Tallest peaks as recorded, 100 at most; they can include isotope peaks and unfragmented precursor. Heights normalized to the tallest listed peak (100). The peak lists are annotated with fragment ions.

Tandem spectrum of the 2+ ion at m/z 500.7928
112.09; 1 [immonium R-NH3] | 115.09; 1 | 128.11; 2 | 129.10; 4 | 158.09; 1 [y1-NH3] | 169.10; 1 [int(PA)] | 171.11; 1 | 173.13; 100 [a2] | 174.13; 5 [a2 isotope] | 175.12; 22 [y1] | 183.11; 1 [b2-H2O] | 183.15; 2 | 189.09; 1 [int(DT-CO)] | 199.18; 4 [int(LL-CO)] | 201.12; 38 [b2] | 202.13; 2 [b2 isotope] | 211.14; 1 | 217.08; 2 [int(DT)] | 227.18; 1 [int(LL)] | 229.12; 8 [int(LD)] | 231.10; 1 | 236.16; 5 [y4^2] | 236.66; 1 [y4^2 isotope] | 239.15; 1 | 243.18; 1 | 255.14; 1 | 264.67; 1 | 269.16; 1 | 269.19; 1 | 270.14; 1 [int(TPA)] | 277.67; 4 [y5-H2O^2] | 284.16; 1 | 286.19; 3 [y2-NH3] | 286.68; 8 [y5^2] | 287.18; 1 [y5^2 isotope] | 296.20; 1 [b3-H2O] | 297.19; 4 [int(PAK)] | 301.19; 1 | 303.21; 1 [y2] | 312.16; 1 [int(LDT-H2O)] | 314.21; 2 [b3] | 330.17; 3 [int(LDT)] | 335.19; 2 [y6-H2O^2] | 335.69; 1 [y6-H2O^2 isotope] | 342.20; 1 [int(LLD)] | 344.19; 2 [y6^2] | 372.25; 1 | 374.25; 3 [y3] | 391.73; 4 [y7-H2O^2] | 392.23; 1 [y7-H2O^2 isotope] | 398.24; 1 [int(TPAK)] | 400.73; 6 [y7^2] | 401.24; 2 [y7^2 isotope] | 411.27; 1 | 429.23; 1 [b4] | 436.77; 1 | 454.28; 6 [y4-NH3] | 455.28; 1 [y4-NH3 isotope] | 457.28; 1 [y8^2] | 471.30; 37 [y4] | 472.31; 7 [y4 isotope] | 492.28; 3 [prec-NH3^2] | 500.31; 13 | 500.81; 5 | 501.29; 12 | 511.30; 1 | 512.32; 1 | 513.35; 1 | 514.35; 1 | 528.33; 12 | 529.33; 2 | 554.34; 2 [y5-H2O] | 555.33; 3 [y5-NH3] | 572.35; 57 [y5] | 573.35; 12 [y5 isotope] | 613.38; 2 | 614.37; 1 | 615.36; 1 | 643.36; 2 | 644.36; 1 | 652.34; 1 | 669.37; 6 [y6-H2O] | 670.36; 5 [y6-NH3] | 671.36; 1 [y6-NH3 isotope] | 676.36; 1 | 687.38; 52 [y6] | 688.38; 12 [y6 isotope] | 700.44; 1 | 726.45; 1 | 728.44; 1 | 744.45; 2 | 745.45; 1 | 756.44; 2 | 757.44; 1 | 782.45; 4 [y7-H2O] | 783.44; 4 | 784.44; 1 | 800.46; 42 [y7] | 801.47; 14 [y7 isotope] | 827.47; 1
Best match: SLLDTPAKR
Reliability: 99%
Close rivals: n/a
PTMs: none
Precursor neutral mass: 999.571 Da

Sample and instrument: Experimental condition: run type: standard. Fragmentation method: HCD. Source: synthetic peptides.